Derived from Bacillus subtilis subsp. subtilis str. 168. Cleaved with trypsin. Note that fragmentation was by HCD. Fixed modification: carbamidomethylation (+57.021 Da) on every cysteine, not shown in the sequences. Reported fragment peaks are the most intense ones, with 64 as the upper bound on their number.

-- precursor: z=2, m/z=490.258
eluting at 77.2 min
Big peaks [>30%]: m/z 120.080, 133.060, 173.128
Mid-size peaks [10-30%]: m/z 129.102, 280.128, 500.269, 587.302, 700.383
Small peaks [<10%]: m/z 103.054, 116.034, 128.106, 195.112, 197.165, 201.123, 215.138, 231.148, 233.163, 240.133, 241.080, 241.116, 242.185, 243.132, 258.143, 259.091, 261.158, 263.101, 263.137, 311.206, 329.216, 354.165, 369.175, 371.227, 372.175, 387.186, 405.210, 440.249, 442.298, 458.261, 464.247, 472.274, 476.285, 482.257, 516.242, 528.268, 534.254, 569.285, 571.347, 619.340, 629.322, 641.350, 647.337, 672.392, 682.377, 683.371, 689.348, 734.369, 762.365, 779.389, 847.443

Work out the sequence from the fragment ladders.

Since the precursor at m/z 490.258 has charge 2+, its neutral mass is 978.501 Da.

y-ion series, C-terminus onward, starting at 19.018 (water plus a proton):
y1 133.060: +114.042 = N
y2 280.128: +147.068 = F
y 779.389: +499.261 = a gap that this step does not resolve
The whole peptide (MH+) lies 200.12 above the last y ion, matching possibly L/I + S, or T + V

b series, read from the N-terminus, starting from a proton (1.007):
b2 201.123: +200.116 = possibly L/I + S, or T + V
b3 329.216: +128.093 = K
b4 458.261: +129.045 = E
b5 587.302: +129.041 = E
b6 700.383: +113.081 = L/I
b7 847.443: +147.060 = F
From the last b ion to the whole peptide (MH+ - H2O): 114.06 = N

From these steps alone: {200.116}KEELFN. Mass does not tell L from I, so L stands for either.

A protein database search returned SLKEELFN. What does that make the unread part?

SL weighs 200.116, for the gap of 200.116.
Calculated mass 978.502 Da; observed 978.501 Da.

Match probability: 0.99
Interpreted peaks:
y1-NH3+	116.034
immonium F	120.080
y1+	133.060
a2+	173.128
b2+	201.123
int. EL-CO	215.138
int. LF-CO	233.163
int. KE-H2O	240.133
int. EE-H2O	241.080
int. LK	242.185
int. EL	243.132
int. KE	258.143
int. EE	259.091
int. LF	261.158
y2-NH3+	263.101
y2+	280.128
b3-H2O+	311.206
b3+	329.216
int. EEL-H2O	354.165
int. KEE-H2O	369.175
int. LKE	371.227
int. EEL	372.175
int. KEE	387.186
b4-H2O+	440.249
b4+	458.261
int. LKEE	500.269
b5-H2O+	569.285
b5+	587.302
a6+	672.392
b6-H2O+	682.377
b6+	700.383
y6-NH3+	762.365
y6+	779.389
b7+	847.443